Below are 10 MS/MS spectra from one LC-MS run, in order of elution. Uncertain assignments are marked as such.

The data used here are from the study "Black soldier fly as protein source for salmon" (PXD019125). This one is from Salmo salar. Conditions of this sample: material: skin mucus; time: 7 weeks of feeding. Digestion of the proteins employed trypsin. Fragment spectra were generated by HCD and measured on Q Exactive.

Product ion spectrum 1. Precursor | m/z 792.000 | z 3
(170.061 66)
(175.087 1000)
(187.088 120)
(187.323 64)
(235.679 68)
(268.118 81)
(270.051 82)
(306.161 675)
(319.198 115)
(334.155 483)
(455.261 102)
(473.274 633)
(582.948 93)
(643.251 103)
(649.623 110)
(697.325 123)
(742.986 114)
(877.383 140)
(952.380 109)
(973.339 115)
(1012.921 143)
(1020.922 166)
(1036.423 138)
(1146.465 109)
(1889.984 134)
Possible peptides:
1) FWEDDKC(cam)TKQC(cam)EC(cam)NPGTAK (high)
Modified residues: carbamidomethylation on C7, carbamidomethylation on C11 and carbamidomethylation on C13; Backbone bonds with an ion: 4 of 18; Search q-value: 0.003
Assignments:
ion	m/z
a2	306.16
y3	319.20
b2	334.16
y5-H2O	455.26
y5	473.27
y17++	1020.92
y9	1036.42
y10-H2O	1146.47

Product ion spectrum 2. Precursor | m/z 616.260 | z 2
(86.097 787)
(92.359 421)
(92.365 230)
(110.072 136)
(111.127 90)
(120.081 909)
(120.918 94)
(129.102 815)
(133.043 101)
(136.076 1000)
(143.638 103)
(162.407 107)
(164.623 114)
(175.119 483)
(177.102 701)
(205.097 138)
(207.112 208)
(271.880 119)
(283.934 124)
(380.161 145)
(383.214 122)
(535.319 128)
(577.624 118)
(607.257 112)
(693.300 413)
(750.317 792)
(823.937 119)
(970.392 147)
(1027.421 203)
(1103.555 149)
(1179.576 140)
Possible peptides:
1) GFGGYGGGAMSDR (high)
Modified residues: none; Backbone bonds with an ion: 5 of 12; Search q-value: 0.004
Assignments:
ion	m/z
imm. F	120.08
imm. Y	136.08
y1	175.12
a2	177.10
b2	205.10
precursor-H2O++	607.26
y7	693.30
y8	750.32
y10	970.39
y11	1027.42

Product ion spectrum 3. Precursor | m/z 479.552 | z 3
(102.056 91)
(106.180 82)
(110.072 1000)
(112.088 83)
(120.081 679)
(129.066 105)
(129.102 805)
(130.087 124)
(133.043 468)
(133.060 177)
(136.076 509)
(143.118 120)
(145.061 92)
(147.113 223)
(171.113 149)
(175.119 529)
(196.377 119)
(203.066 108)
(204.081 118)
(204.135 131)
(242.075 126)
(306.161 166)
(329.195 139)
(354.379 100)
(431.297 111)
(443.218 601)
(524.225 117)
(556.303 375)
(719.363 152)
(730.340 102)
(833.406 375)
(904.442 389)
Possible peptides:
1) LGSDC(cam)ANYLHMR (very high)
Modified residues: carbamidomethylation on C5; Backbone bonds with an ion: 8 of 11; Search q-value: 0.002
Assignments:
ion	m/z
imm. H	110.07
imm. R-NH3	112.09
imm. C(cam)	133.04
imm. Y	136.08
a2	143.12
GS internal	145.06
b2	171.11
y1	175.12
SD internal	203.07
y2	306.16
y3	443.22
y8-NH3++	524.23
y4	556.30
y5	719.36
y6	833.41
y7	904.44

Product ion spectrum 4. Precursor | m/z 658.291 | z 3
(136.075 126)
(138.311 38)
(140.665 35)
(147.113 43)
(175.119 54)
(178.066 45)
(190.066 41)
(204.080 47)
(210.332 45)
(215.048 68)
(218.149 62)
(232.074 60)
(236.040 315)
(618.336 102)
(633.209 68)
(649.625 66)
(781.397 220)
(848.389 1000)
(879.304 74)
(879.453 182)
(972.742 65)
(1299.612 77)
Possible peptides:
1) AC(cam)QGQETNHVPVWC(cam)MR (high)
Modified residues: carbamidomethylation on C2 and carbamidomethylation on C14; Backbone bonds with an ion: 4 of 15; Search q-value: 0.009; Protein: Uroporphyrinogen decarboxylase (LOC106569255, A0A1S3LYL2); Taxon: Salmo salar
Assignments:
ion	m/z
y1	175.12
a2	204.08
b2	232.07
y6	848.39
y10	1299.61

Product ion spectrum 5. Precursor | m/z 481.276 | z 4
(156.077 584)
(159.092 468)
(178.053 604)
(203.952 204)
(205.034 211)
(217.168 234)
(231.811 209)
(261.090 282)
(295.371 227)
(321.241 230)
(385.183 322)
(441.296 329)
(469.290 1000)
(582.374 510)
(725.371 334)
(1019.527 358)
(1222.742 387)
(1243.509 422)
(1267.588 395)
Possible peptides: not identified

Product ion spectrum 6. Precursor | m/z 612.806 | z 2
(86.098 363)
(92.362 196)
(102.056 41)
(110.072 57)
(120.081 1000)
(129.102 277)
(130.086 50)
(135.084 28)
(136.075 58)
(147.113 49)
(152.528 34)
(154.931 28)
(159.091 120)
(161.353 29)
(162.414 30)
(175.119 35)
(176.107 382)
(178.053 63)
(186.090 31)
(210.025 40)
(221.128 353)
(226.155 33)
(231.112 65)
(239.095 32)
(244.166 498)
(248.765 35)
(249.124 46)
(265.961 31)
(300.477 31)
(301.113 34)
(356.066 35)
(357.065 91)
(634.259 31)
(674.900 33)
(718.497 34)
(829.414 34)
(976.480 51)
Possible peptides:
1) FTFGQDWVPK (moderate)
Assignments:
ion	m/z
imm. F	120.08
y1-H2O	129.10
y1-NH3	130.09
y1	147.11
imm. W	159.09
a2	221.13
y2-H2O	226.16
b2-H2O	231.11
y2	244.17
b2	249.12
GQD internal	301.11
y7	829.41

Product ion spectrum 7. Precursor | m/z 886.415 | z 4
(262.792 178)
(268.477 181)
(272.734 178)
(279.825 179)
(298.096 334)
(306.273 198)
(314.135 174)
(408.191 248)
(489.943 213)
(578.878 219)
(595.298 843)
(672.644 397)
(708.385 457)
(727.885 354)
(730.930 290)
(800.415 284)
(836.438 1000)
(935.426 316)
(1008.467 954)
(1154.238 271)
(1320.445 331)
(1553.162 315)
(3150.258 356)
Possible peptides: unassigned

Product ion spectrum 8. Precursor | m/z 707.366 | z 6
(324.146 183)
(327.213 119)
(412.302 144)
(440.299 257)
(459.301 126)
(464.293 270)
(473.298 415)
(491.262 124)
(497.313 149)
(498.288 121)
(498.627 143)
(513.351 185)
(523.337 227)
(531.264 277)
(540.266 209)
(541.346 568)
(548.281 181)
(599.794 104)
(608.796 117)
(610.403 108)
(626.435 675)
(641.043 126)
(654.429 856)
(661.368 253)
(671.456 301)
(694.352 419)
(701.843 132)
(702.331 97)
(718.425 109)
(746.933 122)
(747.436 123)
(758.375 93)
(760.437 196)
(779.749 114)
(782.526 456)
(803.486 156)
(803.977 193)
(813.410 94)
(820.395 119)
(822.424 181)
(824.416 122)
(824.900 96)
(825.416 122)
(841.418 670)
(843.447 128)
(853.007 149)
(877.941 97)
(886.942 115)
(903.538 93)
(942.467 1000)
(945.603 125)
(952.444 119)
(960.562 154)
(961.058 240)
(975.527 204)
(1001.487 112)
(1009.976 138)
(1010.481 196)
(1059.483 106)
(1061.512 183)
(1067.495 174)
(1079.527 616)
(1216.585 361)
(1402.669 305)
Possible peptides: unassigned

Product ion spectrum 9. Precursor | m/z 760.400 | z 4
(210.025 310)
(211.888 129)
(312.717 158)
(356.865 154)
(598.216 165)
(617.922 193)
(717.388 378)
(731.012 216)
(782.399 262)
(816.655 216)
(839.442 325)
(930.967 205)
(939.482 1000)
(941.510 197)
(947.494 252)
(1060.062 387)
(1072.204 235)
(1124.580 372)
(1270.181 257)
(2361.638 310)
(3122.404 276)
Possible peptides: no reliable match

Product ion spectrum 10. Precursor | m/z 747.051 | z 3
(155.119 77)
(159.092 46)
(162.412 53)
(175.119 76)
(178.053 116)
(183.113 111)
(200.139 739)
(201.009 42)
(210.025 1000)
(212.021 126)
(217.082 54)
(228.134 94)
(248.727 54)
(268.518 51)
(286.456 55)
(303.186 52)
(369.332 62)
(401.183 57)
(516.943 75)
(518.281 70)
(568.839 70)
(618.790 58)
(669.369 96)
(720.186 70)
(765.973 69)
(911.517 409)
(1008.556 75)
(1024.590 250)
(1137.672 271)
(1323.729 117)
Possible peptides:
1) NIDDLSEEWLINKLSFFR (high)
Modified residues: none; Backbone bonds with an ion: 6 of 17; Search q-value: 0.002
Assignments:
ion	m/z
imm. W	159.09
y1	175.12
a2	200.14
SE internal	217.08
b2	228.13
y5	669.37
y7	911.52
y8	1024.59
y9	1137.67